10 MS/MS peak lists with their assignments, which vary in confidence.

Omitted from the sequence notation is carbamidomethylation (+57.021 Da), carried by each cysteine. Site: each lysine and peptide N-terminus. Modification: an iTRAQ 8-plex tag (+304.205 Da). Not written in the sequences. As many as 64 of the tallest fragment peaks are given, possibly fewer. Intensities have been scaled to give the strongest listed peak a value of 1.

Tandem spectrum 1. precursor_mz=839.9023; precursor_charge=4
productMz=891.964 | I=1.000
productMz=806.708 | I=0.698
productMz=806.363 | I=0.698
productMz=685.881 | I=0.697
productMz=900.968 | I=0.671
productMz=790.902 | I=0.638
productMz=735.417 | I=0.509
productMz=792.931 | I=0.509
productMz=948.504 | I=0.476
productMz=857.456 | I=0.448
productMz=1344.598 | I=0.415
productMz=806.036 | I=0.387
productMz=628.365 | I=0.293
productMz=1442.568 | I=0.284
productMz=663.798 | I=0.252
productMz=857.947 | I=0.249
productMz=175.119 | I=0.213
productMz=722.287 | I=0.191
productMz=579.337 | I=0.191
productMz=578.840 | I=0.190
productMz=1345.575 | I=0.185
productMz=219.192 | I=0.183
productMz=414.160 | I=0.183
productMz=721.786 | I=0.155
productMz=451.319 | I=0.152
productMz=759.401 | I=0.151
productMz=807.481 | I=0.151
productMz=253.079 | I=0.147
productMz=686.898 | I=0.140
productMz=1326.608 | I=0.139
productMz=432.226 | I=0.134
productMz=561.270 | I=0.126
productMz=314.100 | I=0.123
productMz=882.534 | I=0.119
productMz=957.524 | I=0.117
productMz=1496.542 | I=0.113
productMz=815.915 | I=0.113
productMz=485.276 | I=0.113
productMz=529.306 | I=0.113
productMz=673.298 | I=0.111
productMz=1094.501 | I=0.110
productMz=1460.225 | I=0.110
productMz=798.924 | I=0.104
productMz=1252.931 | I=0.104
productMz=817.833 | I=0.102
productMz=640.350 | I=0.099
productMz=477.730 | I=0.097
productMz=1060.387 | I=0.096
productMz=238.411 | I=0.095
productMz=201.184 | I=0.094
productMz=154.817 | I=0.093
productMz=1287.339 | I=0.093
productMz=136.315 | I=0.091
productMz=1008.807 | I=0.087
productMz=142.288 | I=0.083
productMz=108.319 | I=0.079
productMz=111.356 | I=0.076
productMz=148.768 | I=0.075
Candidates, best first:
- LRQPGSNVVDVDESLPSNDS[Phospho]TSLEEQR at M+1 (confidence 0.40)
- LRQPGSNVVDVDESLPSNDSTS[Phospho]LEEQR at M+1 (confidence 0.25)
- LRQPGSNVVDVDESLPSNDST[Phospho]SLEEQR at M+1 (confidence 0.15)
- LRQPGSNVVDVDESLPS[Phospho]NDSTSLEEQR at M+1 (confidence 0.10)
Too few site-determining ions to place the modification firmly.
Explained peaks (first sequence):
* 175.119 = y1
* 414.160 = internal PSND
* 432.226 = y3
* 529.306 = b7^2
* 561.270 = y4
* 578.840 = b8^2
* 579.337 = b8^2 13C
* 628.365 = b9^2
* 685.881 = b10^2
* 721.786 = y12^2
* 722.287 = y12^2 13C
* 735.417 = b11^2
* 792.931 = b12^2
* 857.456 = b13^2
* 891.964 = b14-H2O^2
* 900.968 = b14^2
* 948.504 = b15-H2O^2
* 957.524 = b15^2
* 1344.598 = y12-H3PO4
* 1442.568 = y12

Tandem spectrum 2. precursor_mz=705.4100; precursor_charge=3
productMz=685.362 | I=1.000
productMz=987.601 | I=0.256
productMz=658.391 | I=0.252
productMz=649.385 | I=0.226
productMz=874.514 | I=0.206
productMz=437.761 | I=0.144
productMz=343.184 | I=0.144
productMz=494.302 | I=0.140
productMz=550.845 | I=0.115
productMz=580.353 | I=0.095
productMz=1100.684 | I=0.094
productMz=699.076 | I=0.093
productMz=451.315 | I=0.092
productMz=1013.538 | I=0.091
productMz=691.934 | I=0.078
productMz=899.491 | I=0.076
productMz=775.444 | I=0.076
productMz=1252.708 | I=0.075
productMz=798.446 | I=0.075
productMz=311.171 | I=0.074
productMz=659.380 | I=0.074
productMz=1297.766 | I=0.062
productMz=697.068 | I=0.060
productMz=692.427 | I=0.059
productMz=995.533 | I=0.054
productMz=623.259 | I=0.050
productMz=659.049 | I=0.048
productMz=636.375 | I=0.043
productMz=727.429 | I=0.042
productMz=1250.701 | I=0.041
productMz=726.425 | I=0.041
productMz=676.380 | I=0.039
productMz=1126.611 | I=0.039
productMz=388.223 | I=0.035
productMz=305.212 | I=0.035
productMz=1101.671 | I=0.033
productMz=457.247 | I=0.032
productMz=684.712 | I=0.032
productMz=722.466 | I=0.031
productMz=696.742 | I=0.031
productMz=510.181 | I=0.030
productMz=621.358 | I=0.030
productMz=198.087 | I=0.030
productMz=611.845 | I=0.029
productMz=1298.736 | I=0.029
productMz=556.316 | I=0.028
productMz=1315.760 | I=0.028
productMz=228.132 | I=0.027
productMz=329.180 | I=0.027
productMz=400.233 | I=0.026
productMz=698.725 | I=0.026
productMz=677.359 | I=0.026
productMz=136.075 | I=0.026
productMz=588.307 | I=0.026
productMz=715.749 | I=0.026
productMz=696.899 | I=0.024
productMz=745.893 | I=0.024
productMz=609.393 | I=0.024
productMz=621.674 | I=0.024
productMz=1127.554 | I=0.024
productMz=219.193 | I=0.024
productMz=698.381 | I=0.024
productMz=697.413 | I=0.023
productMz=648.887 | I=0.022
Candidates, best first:
- LEEVVILNTIPTSPQR at M+1 (confidence 0.99)
Modified residues: only the fixed ones; Residues whose order the peaks leave open: L1-E3, T12-S13, P14-R16
Explained peaks:
* 228.132 = internal LN
* 305.212 = whole tag
* 311.171 = internal LNT-H2O
* 329.180 = internal LNT
* 343.184 = y6^2
* 400.233 = y3
* 588.307 = y5
* 611.845 = y11-NH3^2
* 676.380 = b3
* 685.362 = y6
* 699.076 = p-H2O^3
* 775.444 = b4
* 798.446 = y7
* 874.514 = b5
* 899.491 = y8
* 987.601 = b6
* 995.533 = y9-H2O
* 1013.538 = y9
* 1100.684 = b7
* 1126.611 = y10
* 1297.766 = b9-H2O
* 1298.736 = b9-NH3
* 1315.760 = b9

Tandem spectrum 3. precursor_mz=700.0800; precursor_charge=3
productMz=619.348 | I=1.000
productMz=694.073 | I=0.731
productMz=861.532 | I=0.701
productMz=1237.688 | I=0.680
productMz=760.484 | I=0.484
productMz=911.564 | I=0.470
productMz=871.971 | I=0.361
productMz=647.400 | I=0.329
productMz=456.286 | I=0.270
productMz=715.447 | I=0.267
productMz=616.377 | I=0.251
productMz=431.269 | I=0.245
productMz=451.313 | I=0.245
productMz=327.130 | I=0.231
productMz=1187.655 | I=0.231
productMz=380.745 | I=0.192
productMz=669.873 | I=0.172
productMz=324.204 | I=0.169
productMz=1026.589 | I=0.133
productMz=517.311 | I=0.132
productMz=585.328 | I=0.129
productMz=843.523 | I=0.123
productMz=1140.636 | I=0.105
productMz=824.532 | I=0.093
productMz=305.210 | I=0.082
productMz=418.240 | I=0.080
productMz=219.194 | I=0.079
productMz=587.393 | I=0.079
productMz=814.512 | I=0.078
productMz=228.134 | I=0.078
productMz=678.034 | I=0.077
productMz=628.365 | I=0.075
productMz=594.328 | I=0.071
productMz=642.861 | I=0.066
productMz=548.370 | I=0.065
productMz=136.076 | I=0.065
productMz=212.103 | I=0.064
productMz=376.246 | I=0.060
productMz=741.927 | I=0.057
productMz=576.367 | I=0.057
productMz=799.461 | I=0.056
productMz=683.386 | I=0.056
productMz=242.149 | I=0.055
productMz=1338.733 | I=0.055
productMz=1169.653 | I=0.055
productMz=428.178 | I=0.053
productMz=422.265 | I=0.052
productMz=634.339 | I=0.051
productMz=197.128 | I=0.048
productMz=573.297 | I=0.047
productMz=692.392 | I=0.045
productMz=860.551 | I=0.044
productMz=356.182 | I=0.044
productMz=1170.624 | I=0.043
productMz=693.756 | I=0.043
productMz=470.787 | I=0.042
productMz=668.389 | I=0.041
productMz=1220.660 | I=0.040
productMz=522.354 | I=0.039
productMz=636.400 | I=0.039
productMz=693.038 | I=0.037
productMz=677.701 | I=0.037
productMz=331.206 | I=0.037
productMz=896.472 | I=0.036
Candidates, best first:
- ASLALTPNDPVVVVSGVR (confidence 0.99)
Modified residues: only the fixed ones; Termini: one end was not made by the enzyme; Residues whose order the peaks leave open: S2-L3, G16-R18
Explained peaks:
* 197.128 = internal PV
* 212.103 = internal PN
* 305.210 = whole tag
* 327.130 = internal PND
* 331.206 = y3
* 376.246 = b1
* 418.240 = y4
* 428.178 = internal TPND
* 456.286 = y9^2
* 517.311 = y5
* 548.370 = a3
* 576.367 = b3
* 616.377 = y6
* 619.348 = y12^2
* 647.400 = b4
* 669.873 = y13^2
* 694.073 = p-H2O^3
* 715.447 = y7
* 760.484 = b5
* 814.512 = y8
* 843.523 = b6-H2O
* 861.532 = b6
* 911.564 = y9
* 1026.589 = y10
* 1140.636 = y11
* 1169.653 = b9-H2O
* 1170.624 = b9-NH3
* 1187.655 = b9
* 1220.660 = y12-NH3
* 1237.688 = y12
* 1338.733 = y13

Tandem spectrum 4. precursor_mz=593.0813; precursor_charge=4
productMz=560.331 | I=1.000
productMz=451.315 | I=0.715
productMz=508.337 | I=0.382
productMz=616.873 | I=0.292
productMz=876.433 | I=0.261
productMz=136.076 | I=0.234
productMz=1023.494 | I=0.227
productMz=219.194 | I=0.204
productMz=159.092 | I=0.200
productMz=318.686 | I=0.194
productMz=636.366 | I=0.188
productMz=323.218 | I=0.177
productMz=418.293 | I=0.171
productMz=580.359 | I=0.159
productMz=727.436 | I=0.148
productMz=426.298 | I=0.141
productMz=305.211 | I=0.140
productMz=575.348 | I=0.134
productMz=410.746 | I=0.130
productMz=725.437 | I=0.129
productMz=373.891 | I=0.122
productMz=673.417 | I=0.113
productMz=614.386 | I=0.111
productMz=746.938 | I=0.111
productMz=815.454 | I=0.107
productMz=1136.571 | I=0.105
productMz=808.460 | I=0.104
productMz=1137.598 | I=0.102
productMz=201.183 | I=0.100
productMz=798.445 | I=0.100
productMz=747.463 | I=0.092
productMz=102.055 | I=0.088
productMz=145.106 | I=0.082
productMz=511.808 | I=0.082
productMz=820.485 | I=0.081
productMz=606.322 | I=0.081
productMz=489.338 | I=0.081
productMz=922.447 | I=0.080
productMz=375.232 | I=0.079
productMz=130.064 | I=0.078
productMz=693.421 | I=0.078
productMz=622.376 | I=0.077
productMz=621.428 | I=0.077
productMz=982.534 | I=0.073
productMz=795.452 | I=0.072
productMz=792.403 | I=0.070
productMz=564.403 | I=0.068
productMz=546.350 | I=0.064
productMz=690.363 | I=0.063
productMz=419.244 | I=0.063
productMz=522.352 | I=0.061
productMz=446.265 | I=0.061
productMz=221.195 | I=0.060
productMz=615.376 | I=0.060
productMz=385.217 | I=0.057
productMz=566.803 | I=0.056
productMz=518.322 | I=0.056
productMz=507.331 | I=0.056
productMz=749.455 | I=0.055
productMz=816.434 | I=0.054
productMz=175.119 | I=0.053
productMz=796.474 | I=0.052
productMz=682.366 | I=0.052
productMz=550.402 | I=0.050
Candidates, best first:
- GGVGDGEFLLPGFNRPK at M+1 (confidence 0.99)
Modified residues: only the fixed ones; Residues whose order the peaks leave open: G1-V3, G6-E7, G12-P16
Explained peaks:
* 102.055 = E immonium
* 305.211 = whole tag
* 373.891 = y7^3
* 451.315 = y1
* 511.808 = y6^2
* 518.322 = b3
* 560.331 = y7^2
* 575.348 = b4
* 616.873 = y8^2
* 673.417 = y9^2
* 690.363 = b5
* 746.938 = y10^2
* 876.433 = b7
* 1023.494 = b8
* 1136.571 = b9

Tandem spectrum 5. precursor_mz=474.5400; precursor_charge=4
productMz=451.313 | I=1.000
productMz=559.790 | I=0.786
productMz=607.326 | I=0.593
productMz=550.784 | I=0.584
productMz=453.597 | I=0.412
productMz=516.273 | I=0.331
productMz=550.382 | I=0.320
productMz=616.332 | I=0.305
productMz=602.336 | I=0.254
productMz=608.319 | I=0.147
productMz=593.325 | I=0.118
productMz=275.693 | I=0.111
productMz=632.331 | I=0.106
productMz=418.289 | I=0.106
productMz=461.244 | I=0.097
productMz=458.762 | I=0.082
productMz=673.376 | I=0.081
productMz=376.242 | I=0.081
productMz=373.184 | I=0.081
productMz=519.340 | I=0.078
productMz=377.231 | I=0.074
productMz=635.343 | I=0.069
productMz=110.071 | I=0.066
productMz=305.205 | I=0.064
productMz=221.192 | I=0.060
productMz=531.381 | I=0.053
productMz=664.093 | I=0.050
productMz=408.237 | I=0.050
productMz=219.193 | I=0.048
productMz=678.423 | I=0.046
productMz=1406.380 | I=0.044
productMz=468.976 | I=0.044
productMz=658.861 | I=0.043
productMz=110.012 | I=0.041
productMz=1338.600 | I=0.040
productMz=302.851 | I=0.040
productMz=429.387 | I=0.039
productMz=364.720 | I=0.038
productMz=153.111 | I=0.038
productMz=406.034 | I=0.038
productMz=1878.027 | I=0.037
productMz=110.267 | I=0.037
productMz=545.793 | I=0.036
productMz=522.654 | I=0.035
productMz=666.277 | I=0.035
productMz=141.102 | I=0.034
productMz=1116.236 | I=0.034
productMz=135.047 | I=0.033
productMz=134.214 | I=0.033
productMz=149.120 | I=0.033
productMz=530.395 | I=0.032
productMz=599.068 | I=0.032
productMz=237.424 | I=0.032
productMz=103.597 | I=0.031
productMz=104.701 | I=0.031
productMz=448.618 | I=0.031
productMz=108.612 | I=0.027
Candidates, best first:
- ITPHYDSLLVK at M+1 (confidence 0.99)
Modified residues: only the fixed ones; Residues whose order the peaks leave open: P3-H4
Explained peaks:
* 110.071 = H immonium
* 275.693 = y2^2
* 377.231 = b4^2
* 418.289 = b1
* 451.313 = y1
* 458.762 = b5^2
* 516.273 = b6^2
* 519.340 = b2
* 550.382 = y2
* 550.784 = b7-H2O^2
* 559.790 = b7^2
* 607.326 = b8-H2O^2
* 616.332 = b8^2

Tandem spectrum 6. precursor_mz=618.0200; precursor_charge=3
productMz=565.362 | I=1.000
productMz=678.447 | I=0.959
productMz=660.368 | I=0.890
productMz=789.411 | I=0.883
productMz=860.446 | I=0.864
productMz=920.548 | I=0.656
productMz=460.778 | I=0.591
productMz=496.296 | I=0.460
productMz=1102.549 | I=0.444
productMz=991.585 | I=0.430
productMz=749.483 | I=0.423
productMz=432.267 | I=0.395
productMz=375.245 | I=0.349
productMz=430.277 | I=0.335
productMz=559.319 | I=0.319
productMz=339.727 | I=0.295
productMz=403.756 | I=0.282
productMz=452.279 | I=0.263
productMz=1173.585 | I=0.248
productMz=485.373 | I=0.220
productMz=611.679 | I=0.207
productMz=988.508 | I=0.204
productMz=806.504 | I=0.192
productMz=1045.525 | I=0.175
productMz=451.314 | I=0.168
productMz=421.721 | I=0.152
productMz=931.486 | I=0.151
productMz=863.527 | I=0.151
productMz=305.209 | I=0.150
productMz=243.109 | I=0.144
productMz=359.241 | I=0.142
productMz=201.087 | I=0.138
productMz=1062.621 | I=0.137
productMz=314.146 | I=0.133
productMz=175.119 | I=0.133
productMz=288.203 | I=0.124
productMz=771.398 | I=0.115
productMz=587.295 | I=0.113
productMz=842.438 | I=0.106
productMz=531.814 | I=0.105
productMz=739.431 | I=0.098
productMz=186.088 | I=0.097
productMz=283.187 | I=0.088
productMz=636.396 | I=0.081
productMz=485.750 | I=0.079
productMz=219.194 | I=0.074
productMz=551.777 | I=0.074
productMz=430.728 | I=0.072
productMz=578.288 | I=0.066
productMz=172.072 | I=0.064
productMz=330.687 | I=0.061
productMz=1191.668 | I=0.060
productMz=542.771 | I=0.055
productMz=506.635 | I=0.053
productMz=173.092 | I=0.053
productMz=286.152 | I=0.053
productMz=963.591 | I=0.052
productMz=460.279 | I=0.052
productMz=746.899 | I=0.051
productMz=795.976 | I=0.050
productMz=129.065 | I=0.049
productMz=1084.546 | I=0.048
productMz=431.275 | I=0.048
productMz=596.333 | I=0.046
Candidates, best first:
- FLIAGGGAAETEAALR at M+1 (confidence 0.99)
Modified residues: only the fixed ones; Residues whose order the peaks leave open: none
Explained peaks:
* 129.065 = internal AG
* 172.072 = internal GGG
* 173.092 = internal AE-CO
* 175.119 = y1
* 186.088 = internal AGG
* 201.087 = internal AE
* 243.109 = internal AGGG
* 288.203 = y2
* 330.687 = y6^2
* 359.241 = y3
* 421.721 = y8-H2O^2
* 430.277 = y4
* 430.728 = y8^2
* 452.279 = b1
* 485.750 = y10-H2O^2
* 542.771 = y12-H2O^2
* 551.777 = y12^2
* 559.319 = y5
* 565.362 = b2
* 578.288 = y13-H2O^2
* 587.295 = y13^2
* 611.679 = p-H2O^3
* 660.368 = y6
* 678.447 = b3
* 749.483 = b4
* 771.398 = y7-H2O
* 789.411 = y7
* 806.504 = b5
* 842.438 = y8-H2O
* 860.446 = y8
* 863.527 = b6
* 920.548 = b7
* 931.486 = y9
* 963.591 = a8
* 988.508 = y10
* 991.585 = b8
* 1045.525 = y11
* 1062.621 = b9
* 1084.546 = y12-H2O
* 1102.549 = y12
* 1173.585 = y13
* 1191.668 = b10

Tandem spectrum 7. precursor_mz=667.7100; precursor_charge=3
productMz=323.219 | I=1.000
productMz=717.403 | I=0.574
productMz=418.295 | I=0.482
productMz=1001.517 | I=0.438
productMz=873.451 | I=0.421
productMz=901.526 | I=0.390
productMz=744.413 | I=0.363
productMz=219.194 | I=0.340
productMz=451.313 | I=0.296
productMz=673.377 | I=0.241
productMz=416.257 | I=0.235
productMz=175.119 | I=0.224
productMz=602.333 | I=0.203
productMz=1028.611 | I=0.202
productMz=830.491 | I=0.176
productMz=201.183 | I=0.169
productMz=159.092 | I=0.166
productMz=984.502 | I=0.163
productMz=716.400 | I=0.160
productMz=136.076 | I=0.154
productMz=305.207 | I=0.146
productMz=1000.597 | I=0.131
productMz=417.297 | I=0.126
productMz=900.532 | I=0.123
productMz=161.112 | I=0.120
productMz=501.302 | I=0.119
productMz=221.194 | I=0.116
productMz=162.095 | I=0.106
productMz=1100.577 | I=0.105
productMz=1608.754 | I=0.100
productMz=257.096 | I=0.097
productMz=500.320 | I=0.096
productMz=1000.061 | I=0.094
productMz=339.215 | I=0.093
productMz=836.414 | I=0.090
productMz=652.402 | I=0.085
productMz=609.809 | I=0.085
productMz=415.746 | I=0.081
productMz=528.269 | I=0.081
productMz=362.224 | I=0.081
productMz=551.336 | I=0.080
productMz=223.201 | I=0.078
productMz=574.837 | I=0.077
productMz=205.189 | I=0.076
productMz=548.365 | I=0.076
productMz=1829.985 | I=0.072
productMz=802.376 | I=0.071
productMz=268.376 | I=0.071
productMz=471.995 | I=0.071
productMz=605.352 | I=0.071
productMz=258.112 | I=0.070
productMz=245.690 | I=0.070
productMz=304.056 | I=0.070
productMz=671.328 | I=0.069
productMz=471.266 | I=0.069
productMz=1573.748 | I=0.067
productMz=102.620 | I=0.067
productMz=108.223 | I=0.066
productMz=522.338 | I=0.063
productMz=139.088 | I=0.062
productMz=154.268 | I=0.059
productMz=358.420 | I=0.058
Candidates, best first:
- LPSDLAVQEAAWGLAR (confidence 0.99)
Modified residues: only the fixed ones; Termini: one end was not made by the enzyme; Residues whose order the peaks leave open: P2-D4, G13-A15
Explained peaks:
* 159.092 = W immonium
* 175.119 = y1
* 416.257 = y4
* 418.295 = b1
* 602.333 = y5
* 673.377 = y6
* 717.403 = b4
* 744.413 = y7
* 830.491 = b5
* 873.451 = y8
* 901.526 = b6
* 984.502 = y9-NH3
* 1000.597 = b7
* 1001.517 = y9
* 1100.577 = y10

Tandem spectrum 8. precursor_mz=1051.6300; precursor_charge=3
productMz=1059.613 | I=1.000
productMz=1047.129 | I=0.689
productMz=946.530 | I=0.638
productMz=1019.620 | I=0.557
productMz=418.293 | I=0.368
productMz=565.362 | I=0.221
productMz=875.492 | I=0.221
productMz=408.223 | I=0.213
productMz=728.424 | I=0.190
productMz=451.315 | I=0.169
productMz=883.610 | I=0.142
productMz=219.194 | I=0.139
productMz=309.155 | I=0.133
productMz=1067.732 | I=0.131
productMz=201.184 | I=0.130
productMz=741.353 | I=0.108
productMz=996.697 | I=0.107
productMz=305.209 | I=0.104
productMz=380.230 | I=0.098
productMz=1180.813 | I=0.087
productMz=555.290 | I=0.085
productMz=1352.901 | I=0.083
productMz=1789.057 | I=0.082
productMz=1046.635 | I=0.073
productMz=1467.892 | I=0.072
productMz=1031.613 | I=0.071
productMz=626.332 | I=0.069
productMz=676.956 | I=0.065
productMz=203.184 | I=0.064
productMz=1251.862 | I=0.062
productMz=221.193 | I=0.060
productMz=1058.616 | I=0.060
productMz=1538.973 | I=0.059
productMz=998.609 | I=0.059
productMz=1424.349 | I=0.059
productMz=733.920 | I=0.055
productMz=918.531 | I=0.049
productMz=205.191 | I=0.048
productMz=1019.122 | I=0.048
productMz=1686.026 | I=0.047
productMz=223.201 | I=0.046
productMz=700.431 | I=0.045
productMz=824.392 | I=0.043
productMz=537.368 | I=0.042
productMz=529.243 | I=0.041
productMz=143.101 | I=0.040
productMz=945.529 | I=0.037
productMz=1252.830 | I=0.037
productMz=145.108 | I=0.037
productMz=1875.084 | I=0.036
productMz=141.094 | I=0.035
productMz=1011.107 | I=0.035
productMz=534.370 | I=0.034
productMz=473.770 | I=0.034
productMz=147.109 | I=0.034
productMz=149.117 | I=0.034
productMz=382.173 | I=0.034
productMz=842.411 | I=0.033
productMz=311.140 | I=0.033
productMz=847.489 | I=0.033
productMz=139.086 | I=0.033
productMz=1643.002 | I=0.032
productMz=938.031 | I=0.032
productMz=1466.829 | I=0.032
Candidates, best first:
- LFYFAIPPNVFADTALAIKK at M+1 (confidence 0.99)
Modified residues: only the fixed ones; Residues whose order the peaks leave open: P8-V10, A12-D13
Explained peaks:
* 305.209 = whole tag
* 309.155 = internal PPN
* 311.140 = internal FY
* 382.173 = internal YFA
* 408.223 = internal PPNV
* 418.293 = b1
* 451.315 = y1
* 529.243 = internal FYFA
* 534.370 = y4^2
* 537.368 = a2
* 555.290 = internal PPNVF
* 565.362 = b2
* 676.956 = y7^2
* 700.431 = a3
* 728.424 = b3
* 875.492 = b4
* 883.610 = y2
* 918.531 = a5
* 946.530 = b5
* 996.697 = y3
* 998.609 = y13^2
* 1031.613 = a6
* 1047.129 = y14^2
* 1059.613 = b6
* 1067.732 = y4
* 1180.813 = y5
* 1251.862 = y6
* 1352.901 = y7
* 1466.829 = b10
* 1538.973 = y9
* 1686.026 = y10

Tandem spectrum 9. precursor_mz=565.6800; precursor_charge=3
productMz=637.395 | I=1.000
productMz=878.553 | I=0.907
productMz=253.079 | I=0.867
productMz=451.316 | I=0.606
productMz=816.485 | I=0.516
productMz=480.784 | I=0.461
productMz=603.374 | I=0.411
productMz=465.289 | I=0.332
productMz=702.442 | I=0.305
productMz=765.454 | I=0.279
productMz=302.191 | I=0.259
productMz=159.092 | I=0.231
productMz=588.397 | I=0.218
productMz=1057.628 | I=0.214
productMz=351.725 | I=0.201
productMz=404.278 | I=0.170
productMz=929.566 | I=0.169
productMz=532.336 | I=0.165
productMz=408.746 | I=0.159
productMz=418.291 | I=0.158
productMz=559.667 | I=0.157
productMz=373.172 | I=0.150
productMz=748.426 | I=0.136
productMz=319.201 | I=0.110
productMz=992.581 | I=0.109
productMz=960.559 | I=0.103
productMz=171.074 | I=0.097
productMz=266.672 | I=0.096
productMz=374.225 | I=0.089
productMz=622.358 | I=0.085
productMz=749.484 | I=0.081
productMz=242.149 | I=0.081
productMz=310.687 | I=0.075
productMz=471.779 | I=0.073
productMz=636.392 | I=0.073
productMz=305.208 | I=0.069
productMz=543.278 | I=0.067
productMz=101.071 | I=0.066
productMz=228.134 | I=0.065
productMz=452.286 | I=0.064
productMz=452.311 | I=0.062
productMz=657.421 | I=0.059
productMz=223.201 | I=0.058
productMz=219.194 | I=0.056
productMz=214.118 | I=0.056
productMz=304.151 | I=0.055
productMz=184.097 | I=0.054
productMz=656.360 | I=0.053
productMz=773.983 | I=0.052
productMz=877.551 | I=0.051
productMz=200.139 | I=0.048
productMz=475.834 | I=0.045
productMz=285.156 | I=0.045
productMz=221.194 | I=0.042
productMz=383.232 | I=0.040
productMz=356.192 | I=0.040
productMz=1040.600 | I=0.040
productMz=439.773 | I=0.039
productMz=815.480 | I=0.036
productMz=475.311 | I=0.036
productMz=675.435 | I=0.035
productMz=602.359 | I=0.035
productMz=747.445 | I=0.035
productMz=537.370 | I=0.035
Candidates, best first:
- VDTPVLQN[Deamidated]AK at M+1 (confidence 0.60)
- VDTPVLQNAK at M+2 (confidence 0.30)
The 1 Da shift has two readings: isotope or deamidation.
Explained peaks (first sequence):
* 101.071 = Q immonium
* 310.687 = y3-NH3^2
* 319.201 = y3^2
* 383.232 = y4^2
* 404.278 = b1
* 439.773 = y5^2
* 451.316 = y1
* 480.784 = y6-NH3^2
* 559.667 = p-NH3^3
* 602.359 = b3-H2O
* 637.395 = y3
* 748.426 = y4-NH3
* 765.454 = y4
* 816.485 = b5
* 929.566 = b6
* 960.559 = y6-NH3
* 1040.600 = b7-NH3
* 1057.628 = b7

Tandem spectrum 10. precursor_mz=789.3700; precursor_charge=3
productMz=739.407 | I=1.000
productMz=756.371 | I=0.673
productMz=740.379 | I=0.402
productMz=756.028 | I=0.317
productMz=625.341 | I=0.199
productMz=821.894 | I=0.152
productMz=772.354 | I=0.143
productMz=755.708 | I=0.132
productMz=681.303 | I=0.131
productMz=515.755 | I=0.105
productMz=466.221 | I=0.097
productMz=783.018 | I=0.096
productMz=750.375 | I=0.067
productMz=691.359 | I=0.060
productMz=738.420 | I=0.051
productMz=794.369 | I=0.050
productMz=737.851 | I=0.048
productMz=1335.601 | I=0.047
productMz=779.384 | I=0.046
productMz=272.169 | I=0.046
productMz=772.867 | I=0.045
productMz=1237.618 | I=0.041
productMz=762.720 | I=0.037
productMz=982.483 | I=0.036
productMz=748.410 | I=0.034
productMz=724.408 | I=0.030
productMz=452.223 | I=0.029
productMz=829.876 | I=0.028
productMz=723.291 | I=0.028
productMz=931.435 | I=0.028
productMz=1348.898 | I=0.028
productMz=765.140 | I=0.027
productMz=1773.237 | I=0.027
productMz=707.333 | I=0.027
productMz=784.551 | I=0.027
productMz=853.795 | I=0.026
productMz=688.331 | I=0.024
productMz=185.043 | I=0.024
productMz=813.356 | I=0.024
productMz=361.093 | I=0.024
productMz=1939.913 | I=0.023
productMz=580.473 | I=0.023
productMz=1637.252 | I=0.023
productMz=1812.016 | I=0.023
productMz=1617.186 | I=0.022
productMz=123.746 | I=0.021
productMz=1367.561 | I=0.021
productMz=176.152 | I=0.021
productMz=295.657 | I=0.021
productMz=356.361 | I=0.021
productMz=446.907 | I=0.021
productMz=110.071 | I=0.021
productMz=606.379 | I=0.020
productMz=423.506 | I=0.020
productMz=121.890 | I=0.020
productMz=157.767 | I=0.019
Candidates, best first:
- TGDESHVSEDLS[Phospho]VPQQPR at M+1 (confidence 0.99)
Modified residues: phosphorylation on S12; Residues whose order the peaks leave open: T1-E4, S8-D10, P14-Q16, P17-R18
Explained peaks:
* 110.071 = H immonium
* 272.169 = y2
* 466.221 = b6^2
* 515.755 = b7^2
* 625.341 = y5
* 681.303 = b10^2
* 724.408 = y6
* 737.851 = b11^2
* 756.371 = p-H3PO4^3
* 772.354 = b12-H3PO4^2
* 783.018 = p-H2O^3
* 794.369 = b5
* 821.894 = b13-H3PO4^2
* 829.876 = y14^2
* 931.435 = b6
* 1237.618 = y11-H3PO4
* 1335.601 = y11

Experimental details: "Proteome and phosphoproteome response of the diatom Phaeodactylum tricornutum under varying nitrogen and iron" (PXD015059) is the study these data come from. Sample: Phaeodactylum tricornutum. The diatom Phaeodactylum tricornutum was grown under varying iron levels over a diel cycle, or under short-term nitrogen changes with different nitrogen sources. The proteome and phosphoproteome were profiled with iTRAQ labelling to find phosphorylation changes tied to nutrient status. enzyme=trypsin. The peptides were measured on LTQ Orbitrap Velos.